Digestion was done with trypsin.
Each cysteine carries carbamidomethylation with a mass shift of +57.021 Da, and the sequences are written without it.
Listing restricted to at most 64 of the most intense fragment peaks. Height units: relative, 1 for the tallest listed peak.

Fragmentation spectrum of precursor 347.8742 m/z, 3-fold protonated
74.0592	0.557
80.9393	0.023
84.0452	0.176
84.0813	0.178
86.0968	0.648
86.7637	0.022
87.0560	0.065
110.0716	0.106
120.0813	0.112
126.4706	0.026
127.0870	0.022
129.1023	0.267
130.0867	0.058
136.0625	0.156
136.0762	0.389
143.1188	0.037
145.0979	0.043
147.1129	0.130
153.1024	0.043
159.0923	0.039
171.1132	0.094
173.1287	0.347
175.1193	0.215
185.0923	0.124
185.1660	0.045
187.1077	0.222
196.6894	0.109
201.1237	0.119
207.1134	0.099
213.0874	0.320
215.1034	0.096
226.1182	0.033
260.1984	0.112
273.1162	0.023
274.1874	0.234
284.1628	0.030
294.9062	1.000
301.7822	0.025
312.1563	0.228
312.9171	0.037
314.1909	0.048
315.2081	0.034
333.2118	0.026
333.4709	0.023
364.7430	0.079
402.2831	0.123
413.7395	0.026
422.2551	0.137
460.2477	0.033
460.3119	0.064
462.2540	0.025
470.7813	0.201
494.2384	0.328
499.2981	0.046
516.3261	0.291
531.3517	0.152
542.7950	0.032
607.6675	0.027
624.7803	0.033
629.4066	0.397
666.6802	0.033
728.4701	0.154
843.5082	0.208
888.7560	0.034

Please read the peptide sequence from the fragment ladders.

With m/z 347.8742 and charge 3+, the precursor has a neutral mass of 1040.601 Da.

Reading from the C-terminal end, the y series starts at water plus a proton (19.018):
y1 175.1193: +156.1015 = R
y2 274.1874: +99.0681 = V
y3 402.2831: +128.0957 = K
y4 516.3261: +114.0430 = N
y5 629.4066: +113.0805 = L/I
y6 728.4701: +99.0635 = V
y7 843.5082: +115.0381 = D
MH+ minus the last y ion: 198.10 = maybe P + T; order not shown

Together the steps give <gap 198.10>DVLNKVR, with each open stretch written as its mass. L is written for L/I.

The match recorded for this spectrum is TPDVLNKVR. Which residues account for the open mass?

TP accounts for the 198.10 gap (calc. 198.100).
Peptide mass: 1040.598 Da (calculated).

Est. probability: 99%
Peak assignments: 175.1193 -> y1, 274.1874 -> y2, 402.2831 -> y3, 516.3261 -> y4, 629.4066 -> y5, 315.2081 -> y5++, 728.4701 -> y6, 364.7430 -> y6++, 843.5082 -> y7, 422.2551 -> y7++, 470.7813 -> y8++, 314.1909 -> y8+++, 499.2981 -> y4-NH3, 413.7395 -> y7-NH3++, 74.0592 -> a1, 171.1132 -> a2, 312.1563 -> internal PDV, 84.0813 -> imm(K-NH3), 86.0968 -> imm(L/I), 87.0560 -> imm(N)